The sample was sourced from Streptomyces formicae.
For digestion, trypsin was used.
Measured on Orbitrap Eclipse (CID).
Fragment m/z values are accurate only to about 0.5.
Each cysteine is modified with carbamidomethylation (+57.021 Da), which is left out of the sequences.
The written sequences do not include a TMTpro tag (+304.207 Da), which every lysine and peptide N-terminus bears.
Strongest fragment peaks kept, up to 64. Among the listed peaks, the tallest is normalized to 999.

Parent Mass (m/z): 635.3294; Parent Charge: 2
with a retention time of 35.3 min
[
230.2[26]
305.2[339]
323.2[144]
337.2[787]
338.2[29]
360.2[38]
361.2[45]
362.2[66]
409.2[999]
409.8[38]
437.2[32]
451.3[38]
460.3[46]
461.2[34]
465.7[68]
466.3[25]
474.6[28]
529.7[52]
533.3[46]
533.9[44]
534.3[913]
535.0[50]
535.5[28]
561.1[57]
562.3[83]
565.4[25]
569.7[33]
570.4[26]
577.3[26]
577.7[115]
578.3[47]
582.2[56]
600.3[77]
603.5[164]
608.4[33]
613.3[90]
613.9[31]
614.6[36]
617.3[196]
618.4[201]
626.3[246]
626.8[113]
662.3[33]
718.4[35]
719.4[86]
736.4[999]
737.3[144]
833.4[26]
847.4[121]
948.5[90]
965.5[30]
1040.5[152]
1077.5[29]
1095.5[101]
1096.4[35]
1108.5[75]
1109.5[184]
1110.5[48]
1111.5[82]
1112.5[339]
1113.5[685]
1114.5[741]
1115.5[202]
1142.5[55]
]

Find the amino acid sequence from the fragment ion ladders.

Neutral mass 1268.644 Da (precursor m/z 635.3294, 2+).

b series | from N-terminus | start H+ (1.007):
b1 362.2: +361.2 = G with the terminal +304.21
b3 534.3: +172.1 = a mass that would fit A + T, or D + G
b4 662.3: +128.0 = Q
b5 719.4: +57.1 = G
b6 847.4: +128.0 = Q
b7 948.5: +101.1 = T
b8 1095.5: +147.0 = F
The whole peptide (MH+ - H2O) lies 156.1 above the last b ion, matching R

Sequence with mass gaps: G[172.1 Da]QGQTFR.

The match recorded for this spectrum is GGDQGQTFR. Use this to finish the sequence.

- GD: calculated 172.048, observed 172.1
The peptide's calculated mass is 1268.643 Da.

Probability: 99%
Fragment ions: {"736.4": "y6", "534.3": "b3", "305.2": "y5++ or y2-NH3", "626.3": "parent-H2O++", "737.3": "y6 isotope", "847.4": "b6", "1095.5": "b8", "948.5": "b7", "719.4": "b5", "362.2": "b1", "533.3": "y4-H2O", "1096.4": "b8 isotope", "718.4": "y6-H2O", "662.3": "b4", "608.4": "y5", "1077.5": "b8-H2O", "833.4": "y7-H2O"}